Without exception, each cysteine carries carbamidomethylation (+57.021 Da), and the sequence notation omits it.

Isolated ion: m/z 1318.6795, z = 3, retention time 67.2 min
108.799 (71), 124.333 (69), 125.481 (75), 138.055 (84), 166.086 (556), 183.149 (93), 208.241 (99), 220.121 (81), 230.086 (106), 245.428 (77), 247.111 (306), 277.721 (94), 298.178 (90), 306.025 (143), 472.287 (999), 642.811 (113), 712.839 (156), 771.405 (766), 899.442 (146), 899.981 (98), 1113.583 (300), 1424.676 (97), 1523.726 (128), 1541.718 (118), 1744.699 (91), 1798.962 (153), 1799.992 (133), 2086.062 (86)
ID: VM[+15.9949]PPPKLDQESYEASVPISAPAGSFLLTIQPSDPISR, probability 60%; anything else, probability 40%
Observed mass: 3953.017 Da
Interpreted peaks:
* 472.29 = y4
* 771.41 = y7
* 247.11 = b2
* 1113.58 = y10
* 1798.96 = y17
* 899.44 = y8
* 899.98 = y17^2+

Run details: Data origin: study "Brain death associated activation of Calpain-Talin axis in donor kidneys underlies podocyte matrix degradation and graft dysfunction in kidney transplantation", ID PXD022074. Biological source: Homo sapiens. Enzyme: trypsin. Measurements were performed with Q Exactive HF as the instrument.